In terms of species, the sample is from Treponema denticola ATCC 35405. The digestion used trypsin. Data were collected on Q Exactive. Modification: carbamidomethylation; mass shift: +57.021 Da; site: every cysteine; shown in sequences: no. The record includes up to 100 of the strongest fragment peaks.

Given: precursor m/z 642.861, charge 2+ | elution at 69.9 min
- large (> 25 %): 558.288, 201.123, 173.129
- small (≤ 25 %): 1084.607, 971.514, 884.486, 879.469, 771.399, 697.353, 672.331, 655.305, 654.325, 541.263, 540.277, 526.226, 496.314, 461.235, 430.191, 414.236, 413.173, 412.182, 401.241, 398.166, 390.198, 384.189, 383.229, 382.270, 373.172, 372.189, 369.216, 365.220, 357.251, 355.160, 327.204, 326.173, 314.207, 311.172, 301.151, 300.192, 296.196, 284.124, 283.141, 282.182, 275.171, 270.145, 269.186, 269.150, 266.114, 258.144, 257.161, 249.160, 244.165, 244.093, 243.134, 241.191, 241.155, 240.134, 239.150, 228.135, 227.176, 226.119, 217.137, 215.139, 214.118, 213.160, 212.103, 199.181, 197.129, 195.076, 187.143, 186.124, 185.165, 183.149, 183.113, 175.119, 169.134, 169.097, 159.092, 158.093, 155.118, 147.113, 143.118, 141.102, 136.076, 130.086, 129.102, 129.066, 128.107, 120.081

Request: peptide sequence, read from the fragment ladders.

Precursor (2+) at m/z 642.861: neutral mass 1283.707 Da.

y series, C-terminal end first, starting from the mass of water plus a proton (19.018):
y1 147.113: +128.095 = K
y2 275.171: +128.058 = Q
y3 390.198: +115.027 = D
y4 461.235: +71.037 = A
y5 558.288: +97.053 = P
y6 672.331: +114.043 = N
y7 771.399: +99.068 = V
y8 884.486: +113.087 = L/I
y9 971.514: +87.028 = S
y10 1084.607: +113.093 = L/I
From the final y ion to the whole peptide (MH+): 200.11 = a gap that may be L/I + S, or T + V (this step gives no order)

The b series is read from the N-terminus and starts from a proton (1.007):
b2 201.123: +200.116 = a gap that may be L/I + S, or T + V (this step gives no order)
b3 314.207: +113.084 = L/I
b4 401.241: +87.034 = S

Result: [gap 200.116]LSLVNPADQK, incomplete where a mass is shown. L = Leu or Ile.

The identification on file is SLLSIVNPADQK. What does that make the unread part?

200.116 Da is SL, whose residues add up to 200.116.
Total: 1283.709 Da calculated, 1283.707 Da from the precursor.

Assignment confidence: 99%
Fragment assignments: y1 = 147.113 | y2 = 275.171 | y3 = 390.198 | y4 = 461.235 | y5 = 558.288 | y6 = 672.331 | y7 = 771.399 | y8 = 884.486 | y9 = 971.514 | y10 = 1084.607 | b2 = 201.123 | b3 = 314.207 | b4 = 401.241 | y1-H2O = 129.102 | y1-NH3 = 130.086 | y2-H2O = 257.161 | y2-NH3 = 258.144 | y3-H2O = 372.189 | y3-NH3 = 373.172 | y5-H2O = 540.277 | y5-NH3 = 541.263 | y6-H2O = 654.325 | y6-NH3 = 655.305 | b2-H2O = 183.113 | b3-H2O = 296.196 | b4-H2O = 383.229 | b5-H2O = 496.314 | a2 = 173.129 | int(PA-CO) = 141.102 | int(PA) = 169.097 | int(IV-CO) = 185.165 | int(VN-CO) = 186.124 | int(LL-CO) = 199.181 | int(NP) = 212.103 | int(IV) = 213.160 | int(VN) = 214.118 | int(LL) = 227.176 | int(DQ) = 244.093 | int(SIV-H2O) = 282.182 | int(NPA) = 283.141 | int(PAD) = 284.124 | int(SIV) = 300.192 | int(VNP) = 311.172 | int(IVN) = 327.204 | int(NPAD) = 398.166 | int(PADQ) = 412.182 | int(SIVN) = 414.236